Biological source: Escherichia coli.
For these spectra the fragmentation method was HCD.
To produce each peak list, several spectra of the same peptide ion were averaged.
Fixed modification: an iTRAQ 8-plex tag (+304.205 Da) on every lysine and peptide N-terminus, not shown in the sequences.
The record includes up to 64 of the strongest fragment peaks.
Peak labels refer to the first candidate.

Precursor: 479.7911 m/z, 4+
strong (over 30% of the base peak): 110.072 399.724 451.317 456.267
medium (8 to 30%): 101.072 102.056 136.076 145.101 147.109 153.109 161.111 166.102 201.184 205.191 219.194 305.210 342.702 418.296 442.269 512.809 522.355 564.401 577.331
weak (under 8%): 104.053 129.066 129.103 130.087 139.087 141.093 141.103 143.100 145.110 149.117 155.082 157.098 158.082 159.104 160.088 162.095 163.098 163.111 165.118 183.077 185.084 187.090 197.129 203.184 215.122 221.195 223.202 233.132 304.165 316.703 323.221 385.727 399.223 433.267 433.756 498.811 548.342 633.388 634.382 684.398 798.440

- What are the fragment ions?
  - y1, 451.317
- y2, 522.355
- b1, 418.296
- b3, 684.398
- b3^2, 342.702
- b4, 798.440
- b4^2, 399.724
- b5^2, 456.267
- b6^2, 512.809
- b7^2, 577.331
- y3-17, 633.388
- Q immonium, 101.072
- E immonium, 102.056
- H immonium, 110.072
- whole tag, 305.210

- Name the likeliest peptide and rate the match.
  LEHNIIELQAK
Certainty: 99%

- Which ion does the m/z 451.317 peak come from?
  m/z 451.317 is identified as y1, representing the last residue (K), charge 1+.

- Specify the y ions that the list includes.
  y1 and y2.

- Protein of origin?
  Transcriptional regulator SlyA (slyA, P0A8W2), residues 133 to 143.